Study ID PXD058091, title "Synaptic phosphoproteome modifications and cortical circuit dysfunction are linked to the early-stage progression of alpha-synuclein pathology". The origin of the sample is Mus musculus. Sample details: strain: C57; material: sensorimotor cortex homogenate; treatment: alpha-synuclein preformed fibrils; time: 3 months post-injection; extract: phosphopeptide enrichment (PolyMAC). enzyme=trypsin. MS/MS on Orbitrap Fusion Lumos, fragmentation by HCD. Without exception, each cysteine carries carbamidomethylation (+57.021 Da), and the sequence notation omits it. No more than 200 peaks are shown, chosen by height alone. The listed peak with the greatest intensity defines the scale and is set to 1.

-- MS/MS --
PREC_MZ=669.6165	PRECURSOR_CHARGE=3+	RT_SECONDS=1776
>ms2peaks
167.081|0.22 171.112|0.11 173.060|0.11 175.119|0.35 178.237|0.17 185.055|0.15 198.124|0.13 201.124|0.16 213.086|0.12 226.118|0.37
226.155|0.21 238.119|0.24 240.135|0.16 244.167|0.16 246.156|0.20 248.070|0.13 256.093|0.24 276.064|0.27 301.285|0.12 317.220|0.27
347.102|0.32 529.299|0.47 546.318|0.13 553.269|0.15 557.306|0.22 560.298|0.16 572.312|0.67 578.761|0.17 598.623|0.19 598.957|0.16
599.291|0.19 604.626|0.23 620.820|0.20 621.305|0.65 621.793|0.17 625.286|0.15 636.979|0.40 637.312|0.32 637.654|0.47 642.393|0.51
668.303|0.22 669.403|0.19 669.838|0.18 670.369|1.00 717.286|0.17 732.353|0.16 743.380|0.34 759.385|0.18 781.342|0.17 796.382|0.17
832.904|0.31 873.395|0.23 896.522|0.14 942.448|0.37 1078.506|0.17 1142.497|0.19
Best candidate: DCAVKPCHS[+79.9663]DEVPDGIK (confidence 90%)
PTMs: phosphorylation on S9; Chemical formula: C79H128N23O32PS2; Calculated mass: 2005.8275 Da; Precursor mass error: +0.1 ppm; Intensity explained: 15%; Cleavages seen: 6 of 16; Order not shown by the fragments: D1-C2, P6-V12, P13-D14, G15-K17
Labelled peaks: 317.22 is y3 | 529.30 is y5 | 717.29 is y12++ | 781.34 is y13++ | 276.06 is b2 | 347.10 is b3 | 1078.51 is y10-H3PO4 | 732.35 is y13-H3PO4++ | 248.07 is a2